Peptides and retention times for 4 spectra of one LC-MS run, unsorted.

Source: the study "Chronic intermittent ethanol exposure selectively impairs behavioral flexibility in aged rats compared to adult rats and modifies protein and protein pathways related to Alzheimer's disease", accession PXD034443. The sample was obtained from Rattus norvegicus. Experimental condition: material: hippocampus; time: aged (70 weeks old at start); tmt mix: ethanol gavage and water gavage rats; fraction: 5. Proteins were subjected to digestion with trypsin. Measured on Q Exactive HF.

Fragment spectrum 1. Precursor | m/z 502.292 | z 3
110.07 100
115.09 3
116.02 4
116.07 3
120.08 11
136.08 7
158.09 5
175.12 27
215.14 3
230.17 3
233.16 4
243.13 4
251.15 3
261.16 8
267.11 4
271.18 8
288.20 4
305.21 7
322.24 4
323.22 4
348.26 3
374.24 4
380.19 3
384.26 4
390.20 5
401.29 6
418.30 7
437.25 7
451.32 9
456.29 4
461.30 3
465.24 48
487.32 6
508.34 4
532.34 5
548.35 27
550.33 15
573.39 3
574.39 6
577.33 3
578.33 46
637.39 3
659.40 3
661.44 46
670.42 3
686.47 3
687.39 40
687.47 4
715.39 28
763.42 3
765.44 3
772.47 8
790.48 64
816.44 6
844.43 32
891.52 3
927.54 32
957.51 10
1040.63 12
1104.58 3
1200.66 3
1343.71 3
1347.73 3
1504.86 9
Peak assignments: 175.12 = y(1), 288.20 = y(2), 401.29 = y(3), 548.35 = y(4), 661.44 = y(5), 790.48 = y(6), 927.54 = y(7), 1040.63 = y(8), 465.24 = b(1), 578.33 = b(2), 715.39 = b(3), 844.43 = b(4), 957.51 = b(5), 1104.58 = b(6), 158.09 = y(1)-NH3, 271.18 = y(2)-NH3, 384.26 = y(3)-NH3, 772.47 = y(6)-H2O, 437.25 = a(1), 550.33 = a(2), 687.39 = a(3), 816.44 = a(4), 1504.86 = p, 215.14 = int EI-CO, 233.16 = int IF-CO, 243.13 = int EI, 251.15 = int LH, 261.16 = int IF, 267.11 = int HE, 380.19 = int LHE, 390.20 = int EIF, 110.07 = immonium H, 120.08 = immonium F, 305.21 = cleaved tag
Best match: (+304.21)-C(+57.02)LHEIFLLR
Probability correct: 0.99
tR = 68.9 min

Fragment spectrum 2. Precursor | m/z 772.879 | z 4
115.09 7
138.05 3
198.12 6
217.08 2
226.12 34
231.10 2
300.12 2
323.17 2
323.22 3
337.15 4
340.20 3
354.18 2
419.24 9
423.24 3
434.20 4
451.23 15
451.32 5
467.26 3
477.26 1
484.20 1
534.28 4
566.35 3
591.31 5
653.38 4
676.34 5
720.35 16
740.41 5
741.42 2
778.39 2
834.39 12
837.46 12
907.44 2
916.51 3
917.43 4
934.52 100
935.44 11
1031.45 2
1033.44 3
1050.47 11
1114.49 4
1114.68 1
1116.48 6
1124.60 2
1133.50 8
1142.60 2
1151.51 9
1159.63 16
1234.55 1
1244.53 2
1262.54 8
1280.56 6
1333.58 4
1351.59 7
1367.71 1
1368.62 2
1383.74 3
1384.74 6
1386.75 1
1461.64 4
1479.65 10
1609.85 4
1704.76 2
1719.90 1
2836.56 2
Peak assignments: 451.32 = y(1), 566.35 = y(2), 653.38 = y(3), 740.41 = y(4), 837.46 = y(5), 419.24 = y(5)²⁺, 934.52 = y(6), 1159.63 = y(8), 1384.74 = y(10), 1609.85 = y(12), 477.26 = b(2), 534.28 = b(3), 591.31 = b(4), 720.35 = b(5), 834.39 = b(6), 935.44 = b(7), 1050.47 = b(8), 1151.51 = b(9), 1280.56 = b(10), 1351.59 = b(11), 1479.65 = b(12), 1704.76 = b(14), 916.51 = y(6)-H2O, 1142.60 = y(8)-NH3, 1367.71 = y(10)-NH3, 1719.90 = y(13)-H2O, 917.43 = b(7)-H2O, 1033.44 = b(8)-NH3, 1133.50 = b(9)-H2O, 1262.54 = b(10)-H2O, 1333.58 = b(11)-H2O, 1461.64 = b(12)-H2O, 907.44 = a(7), 198.12 = int QP-CO, 217.08 = int TD, 226.12 = int QP, 231.10 = int TE, 323.17 = int PQP, 354.18 = int QPQ, 451.23 = int QPQP, 484.20 = int PPSSN(+0.98), 676.34 = int PQPQPQ
Best match: (+304.21)-DGGGENTDTEAQPQPQPQPPSSN(+0.98)K(+304.21)
Probability correct: 0.99
tR = 39.3 min

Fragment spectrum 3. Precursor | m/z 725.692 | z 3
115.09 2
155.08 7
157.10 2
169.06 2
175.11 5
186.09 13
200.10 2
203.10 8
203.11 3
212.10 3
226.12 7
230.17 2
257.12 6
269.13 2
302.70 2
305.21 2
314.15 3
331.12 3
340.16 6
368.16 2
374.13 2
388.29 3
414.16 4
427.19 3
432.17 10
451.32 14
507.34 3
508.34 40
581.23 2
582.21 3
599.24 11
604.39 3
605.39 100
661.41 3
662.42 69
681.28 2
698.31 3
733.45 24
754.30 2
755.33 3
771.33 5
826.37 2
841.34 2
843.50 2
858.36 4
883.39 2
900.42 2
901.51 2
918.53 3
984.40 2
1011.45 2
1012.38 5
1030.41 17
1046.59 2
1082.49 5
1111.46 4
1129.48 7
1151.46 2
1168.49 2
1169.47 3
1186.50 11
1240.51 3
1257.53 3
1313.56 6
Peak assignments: 451.32 = y(1), 508.34 = y(2), 605.39 = y(3), 662.42 = y(4), 733.45 = y(5), 918.53 = y(7), 1046.59 = y(9), 203.10 = b(2), 432.17 = b(5), 771.33 = b(8), 858.36 = b(9), 1030.41 = b(11), 1129.48 = b(12), 1186.50 = b(13), 1257.53 = b(14), 901.51 = y(7)-NH3, 414.16 = b(5)-H2O, 754.30 = b(8)-NH3, 841.34 = b(9)-NH3, 1111.46 = b(12)-H2O, 1168.49 = b(13)-H2O, 1169.47 = b(13)-NH3, 1240.51 = b(14)-NH3, 175.11 = a(2), 155.08 = int GP, 157.10 = int VG, 186.09 = int GQ, 200.10 = int QA, 212.10 = int GPG, 226.12 = int PQ, 257.12 = int AGQ, 314.15 = int GAGQ, 331.12 = int TGGD, 340.16 = int PQN, 374.13 = int NSGD, 427.19 = int PQNS, 599.24 = int PQNSGD, 305.21 = cleaved tag
Best match: TTGGDPQNSGDVGAGQAGPGK(+304.21)
Probability correct: 0.99
tR = 28.8 min

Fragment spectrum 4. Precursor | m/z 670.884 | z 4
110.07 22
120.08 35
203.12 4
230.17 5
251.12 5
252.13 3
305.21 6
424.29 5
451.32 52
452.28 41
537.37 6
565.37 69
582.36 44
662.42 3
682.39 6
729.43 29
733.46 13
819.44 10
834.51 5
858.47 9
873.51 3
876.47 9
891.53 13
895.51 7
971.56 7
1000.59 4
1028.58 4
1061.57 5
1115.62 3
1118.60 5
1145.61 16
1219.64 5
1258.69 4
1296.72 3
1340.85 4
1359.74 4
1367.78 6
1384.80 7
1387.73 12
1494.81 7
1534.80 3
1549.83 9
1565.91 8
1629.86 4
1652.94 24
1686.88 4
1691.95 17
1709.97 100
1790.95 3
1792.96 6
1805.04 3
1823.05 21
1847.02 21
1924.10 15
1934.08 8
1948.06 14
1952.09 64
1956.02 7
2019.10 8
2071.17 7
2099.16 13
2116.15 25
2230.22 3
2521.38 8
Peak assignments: 451.32 = y(1), 582.36 = y(2), 729.43 = y(3), 858.47 = y(4), 971.56 = y(5), 1296.72 = y(8), 1565.91 = y(10), 1652.94 = y(11), 895.51 = y(12)²⁺, 1847.02 = y(13), 1948.06 = y(14), 2019.10 = y(15), 2116.15 = y(16), 452.28 = b(1), 565.37 = b(2), 662.42 = b(3), 733.46 = b(4), 834.51 = b(5), 891.53 = b(6), 1028.58 = b(7), 1115.62 = b(8), 1384.80 = b(10), 1709.97 = b(13), 1823.05 = b(14), 1952.09 = b(15), 2099.16 = b(16), 873.51 = b(6)-H2O, 1367.78 = b(10)-NH3, 1691.95 = b(13)-H2O, 1805.04 = b(14)-H2O, 1934.08 = b(15)-H2O, 424.29 = a(1), 537.37 = a(2), 1000.59 = a(7), 1924.10 = a(15), 2071.17 = a(16), 110.07 = immonium H, 120.08 = immonium F, 305.21 = cleaved tag
Best match: (+304.21)-FIPATGHSLRPLDIEFMK(+304.21)
Probability correct: 0.99
tR = 80.4 min